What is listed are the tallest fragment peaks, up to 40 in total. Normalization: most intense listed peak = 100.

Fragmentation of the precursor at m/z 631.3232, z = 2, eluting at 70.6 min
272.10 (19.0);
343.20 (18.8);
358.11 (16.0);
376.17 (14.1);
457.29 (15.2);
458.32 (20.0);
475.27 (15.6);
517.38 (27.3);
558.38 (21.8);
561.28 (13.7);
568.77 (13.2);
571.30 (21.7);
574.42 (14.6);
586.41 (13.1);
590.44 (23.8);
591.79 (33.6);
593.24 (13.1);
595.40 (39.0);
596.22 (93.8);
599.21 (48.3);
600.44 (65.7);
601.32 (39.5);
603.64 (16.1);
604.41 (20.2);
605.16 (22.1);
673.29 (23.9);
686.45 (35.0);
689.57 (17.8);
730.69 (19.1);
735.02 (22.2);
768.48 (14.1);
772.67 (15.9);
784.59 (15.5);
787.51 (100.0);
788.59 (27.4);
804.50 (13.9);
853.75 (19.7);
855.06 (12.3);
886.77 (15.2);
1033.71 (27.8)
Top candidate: EVFVTDLDAPR - very strong
Modified residues: none | Precursor neutral mass: 1260.632 Da
Assignments:
m/z 272.10: y2
m/z 343.20: y3
m/z 458.32: y4
m/z 571.30: y5
m/z 686.45: y6
m/z 787.51: y7
m/z 886.77: y8
m/z 1033.71: y9
m/z 517.38: y9(2+)
m/z 376.17: b3
m/z 475.27: b4
m/z 804.50: b7
m/z 358.11: b3-H2O
m/z 457.29: b4-H2O
m/z 558.38: b5-H2O
m/z 673.29: b6-H2O
m/z 788.59: y7 iso1

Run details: The sample was prepared from Gallus gallus. Conditions of this sample: strain: Lohmann Tradition laying hens; material: egg vitelline membrane; time: 0 days (freshly laid); treatment: none (freshly laid). The protease used was trypsin. Data acquired on LTQ Orbitrap Velos. The fragment scans are low resolution (about ±0.5 m/z).